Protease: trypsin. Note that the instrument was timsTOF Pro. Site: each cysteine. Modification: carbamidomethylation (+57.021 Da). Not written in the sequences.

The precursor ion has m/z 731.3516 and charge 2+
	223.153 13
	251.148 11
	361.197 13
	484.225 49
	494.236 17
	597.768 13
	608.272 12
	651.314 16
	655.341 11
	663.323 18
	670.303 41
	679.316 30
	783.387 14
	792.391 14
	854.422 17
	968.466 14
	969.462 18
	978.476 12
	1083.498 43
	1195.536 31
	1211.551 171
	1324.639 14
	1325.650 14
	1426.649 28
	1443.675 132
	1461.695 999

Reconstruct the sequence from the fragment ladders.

Precursor (2+) at m/z 731.3516: neutral mass 1460.689 Da.

Start at 19.018 (water plus a proton) and follow the y series from the C-terminus:
y? 484.225: +465.207 = unidentified residues
y? 670.303: +186.078 = W
y? 783.387: +113.084 = L/I
y? 854.422: +71.035 = A
y? 968.466: +114.044 = N
y? 1083.498: +115.032 = D
y? 1211.551: +128.053 = Q
y? 1324.639: +113.088 = L/I
From the final y ion to the full peptide (MH+): 137.06 = H

For the b series, read from the N-terminus and start from a proton (1.007):
b2 251.148: +250.141 = a gap that fits H + L/I (order open)
b4 494.236: +243.088 = a gap that fits D + Q, or E + N, or G + W (order open)
b5 608.272: +114.036 = N
b6 679.316: +71.044 = A
b7 792.391: +113.075 = L/I
b8 978.476: +186.085 = W
Difference between MH+ less water and the last b ion: 465.21 = unidentified residues

Result: HLQDNALW{465.207}, incomplete where a mass is shown. L stands for leucine or isoleucine, which have the same mass.

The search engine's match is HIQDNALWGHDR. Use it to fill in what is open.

The gap of 465.207 is GHDR, calculated 465.208.
Calculated mass 1460.691 Da; observed 1460.689 Da.

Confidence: almost certain
Peak assignments: 484.225 (y4); 670.303 (y5); 783.387 (y6); 854.422 (y7); 968.466 (y8); 1083.498 (y9); 1211.551 (y10); 1324.639 (y11); 251.148 (b2); 494.236 (b4); 608.272 (b5); 679.316 (b6); 792.391 (b7); 978.476 (b8); 597.768 (y10-NH3++); 361.197 (b3-H2O); 223.153 (a2); 651.314 (a6); 1461.695 (precursor); 1325.650 (y11 M+1)